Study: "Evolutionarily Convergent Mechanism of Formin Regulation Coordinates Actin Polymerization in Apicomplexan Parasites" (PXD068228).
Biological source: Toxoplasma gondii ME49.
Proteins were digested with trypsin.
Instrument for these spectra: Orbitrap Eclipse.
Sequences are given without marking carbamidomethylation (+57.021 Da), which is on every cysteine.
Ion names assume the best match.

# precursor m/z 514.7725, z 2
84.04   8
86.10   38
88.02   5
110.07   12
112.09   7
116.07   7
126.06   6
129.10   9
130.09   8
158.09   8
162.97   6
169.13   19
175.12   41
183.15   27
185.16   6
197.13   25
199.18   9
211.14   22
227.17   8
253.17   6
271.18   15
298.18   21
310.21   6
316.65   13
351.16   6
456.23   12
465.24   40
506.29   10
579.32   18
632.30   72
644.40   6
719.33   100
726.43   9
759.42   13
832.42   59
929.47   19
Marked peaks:
| m/z | ion |
|---|---|
| 175.12 | y1 +R |
| 632.30 | y6 |
| 316.65 | y6++ |
| 719.33 | y7 +S |
| 832.42 | y8 +L |
| 929.47 | y9 +P |
| 465.24 | y9++ |
| 197.13 | b2 +VP |
| 158.09 | y1-NH3 |
| 351.16 | y7-H2O++ |
| 456.23 | y9-H2O++ |
| 169.13 | a2 |
| 183.15 | internal PL-CO |
| 211.14 | internal PL |
| 298.18 | internal PLS |
| 84.04 | Imm-E-H2O |
| 86.10 | Imm-L/I |
| 112.09 | Imm-R-NH3 |
Possible sequences:
1. VPLSPSSGER (0.99)
Error: +0.6 ppm | Matched intensity: 77% | Bond coverage: 5 of 9 | Source protein: Hydrolase, NUDIX family protein (TGME49_227450, S8GFM7) | Location: 1175-1184 | Organism: Toxoplasma gondii | Measured neutral mass: 1027.530 Da | Stretches of unproven order: P5-E9